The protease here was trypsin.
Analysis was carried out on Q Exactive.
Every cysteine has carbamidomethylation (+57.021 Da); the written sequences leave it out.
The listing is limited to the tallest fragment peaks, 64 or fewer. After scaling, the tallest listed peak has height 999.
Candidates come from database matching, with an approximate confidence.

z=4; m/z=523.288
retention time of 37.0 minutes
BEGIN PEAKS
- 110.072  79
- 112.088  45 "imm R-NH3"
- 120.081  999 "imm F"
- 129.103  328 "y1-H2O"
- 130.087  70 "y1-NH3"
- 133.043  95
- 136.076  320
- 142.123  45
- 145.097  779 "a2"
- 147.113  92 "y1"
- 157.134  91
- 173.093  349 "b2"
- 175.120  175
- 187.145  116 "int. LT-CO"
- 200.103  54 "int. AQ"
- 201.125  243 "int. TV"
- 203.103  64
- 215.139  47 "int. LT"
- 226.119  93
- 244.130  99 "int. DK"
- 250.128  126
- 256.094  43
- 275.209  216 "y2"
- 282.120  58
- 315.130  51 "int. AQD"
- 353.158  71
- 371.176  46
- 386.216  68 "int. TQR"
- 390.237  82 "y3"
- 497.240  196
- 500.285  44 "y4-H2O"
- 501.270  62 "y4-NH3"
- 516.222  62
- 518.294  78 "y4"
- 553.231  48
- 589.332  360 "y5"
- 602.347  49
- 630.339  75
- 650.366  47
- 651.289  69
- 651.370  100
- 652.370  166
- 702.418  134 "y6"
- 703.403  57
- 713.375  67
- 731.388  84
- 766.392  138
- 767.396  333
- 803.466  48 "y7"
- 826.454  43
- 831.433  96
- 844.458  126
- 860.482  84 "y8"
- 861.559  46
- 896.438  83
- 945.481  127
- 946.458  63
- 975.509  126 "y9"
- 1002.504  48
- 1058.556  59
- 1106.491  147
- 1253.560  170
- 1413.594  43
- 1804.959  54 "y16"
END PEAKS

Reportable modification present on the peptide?
No reportable modification.

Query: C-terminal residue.
That is lysine (K).

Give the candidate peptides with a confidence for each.
1. TALTQRPFTVDGTIAQDKK	0.99
Another precursor seems to contribute: SGHAYYCFCDEERLER (4+), giving 175.120 = y1, 282.120 = b3, 353.158 = b4, 516.222 = b5, 831.433 = y6, 946.458 = y7, 1106.491 = y8, 1253.560 = y9, 1413.594 = y10